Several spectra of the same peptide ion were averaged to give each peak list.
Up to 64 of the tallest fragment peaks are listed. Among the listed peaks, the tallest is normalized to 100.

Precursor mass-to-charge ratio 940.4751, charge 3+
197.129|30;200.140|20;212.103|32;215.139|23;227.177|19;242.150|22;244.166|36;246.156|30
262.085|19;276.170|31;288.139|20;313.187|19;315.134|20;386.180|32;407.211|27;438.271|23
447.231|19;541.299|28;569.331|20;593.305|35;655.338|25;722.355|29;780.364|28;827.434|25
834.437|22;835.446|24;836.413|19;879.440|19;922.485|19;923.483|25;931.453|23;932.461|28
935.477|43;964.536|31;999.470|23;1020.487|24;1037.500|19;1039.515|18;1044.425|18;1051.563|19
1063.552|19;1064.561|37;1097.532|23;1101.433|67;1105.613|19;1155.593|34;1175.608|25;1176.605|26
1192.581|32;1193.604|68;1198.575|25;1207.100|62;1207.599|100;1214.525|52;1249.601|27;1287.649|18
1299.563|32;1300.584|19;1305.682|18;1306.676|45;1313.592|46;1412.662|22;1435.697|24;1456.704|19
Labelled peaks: y(2) +PK = 244.17; y(5) +PAE = 541.30; y(6) +N = 655.34; y(9) +PVI = 964.54; y(10) +S = 1051.56; y(11) +M(+15.99) = 1198.58; b(2) +WQ = 315.13; b(3) +A = 386.18; b(9) = 1097.53; b(13) = 1435.70; b(10)-18 = 1176.61
Candidate: WQALPMLEQPVAAGEM(+15.99)SPVINPAEPK
How sure: 90%
Modifications: oxidation on M16
Formula: C126H199N31O38S2
Monoisotopic mass: 2818.4034 Da
Matched intensity: 16%
Protein match: Bifunctional protein PutA (putA, P09546)

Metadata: Sample origin: Escherichia coli. MS2 fragmentation method: HCD.